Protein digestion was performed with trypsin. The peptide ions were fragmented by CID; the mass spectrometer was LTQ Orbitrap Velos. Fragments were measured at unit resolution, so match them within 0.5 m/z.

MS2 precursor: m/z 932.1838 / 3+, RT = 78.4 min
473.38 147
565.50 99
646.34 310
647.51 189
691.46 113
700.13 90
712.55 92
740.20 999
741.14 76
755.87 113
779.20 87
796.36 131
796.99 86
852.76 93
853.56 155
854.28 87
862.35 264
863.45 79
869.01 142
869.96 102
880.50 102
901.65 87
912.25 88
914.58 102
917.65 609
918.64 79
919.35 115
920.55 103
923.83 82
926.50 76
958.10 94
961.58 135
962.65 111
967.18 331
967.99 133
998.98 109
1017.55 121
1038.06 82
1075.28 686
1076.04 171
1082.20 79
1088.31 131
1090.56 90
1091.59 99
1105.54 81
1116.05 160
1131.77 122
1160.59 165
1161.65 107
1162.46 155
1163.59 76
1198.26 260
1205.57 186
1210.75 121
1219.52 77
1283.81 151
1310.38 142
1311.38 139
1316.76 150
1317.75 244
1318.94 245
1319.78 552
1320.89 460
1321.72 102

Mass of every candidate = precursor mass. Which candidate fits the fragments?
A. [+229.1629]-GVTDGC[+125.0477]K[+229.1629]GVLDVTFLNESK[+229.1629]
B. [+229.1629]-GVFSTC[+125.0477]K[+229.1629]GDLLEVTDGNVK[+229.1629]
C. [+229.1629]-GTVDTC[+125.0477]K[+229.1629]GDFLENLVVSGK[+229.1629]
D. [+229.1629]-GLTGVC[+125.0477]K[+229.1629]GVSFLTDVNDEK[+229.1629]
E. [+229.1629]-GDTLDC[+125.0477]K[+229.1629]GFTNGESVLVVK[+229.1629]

B - [+229.1629]-GVFSTC[+125.0477]K[+229.1629]GDLLEVTDGNVK[+229.1629]. b and y ions matched: 2 for A, 18 for B, 2 for C, 5 for D and 6 for E.

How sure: 99%
Marked peaks:
646.34,y(4)+
862.35,y(6)+
961.58,y(7)+
1090.56,y(8)+
1316.76,y(10)+
923.83,y(13)++
1088.31,y(15)++
1131.77,y(16)++
1205.57,y(17)++
740.20,b(9)++
796.36,b(10)++
917.65,b(12)++
967.18,b(13)++
1017.55,b(14)++
1075.28,b(15)++
1160.59,b(17)++
926.50,prec-H2O+++
863.45,y(6)+ iso1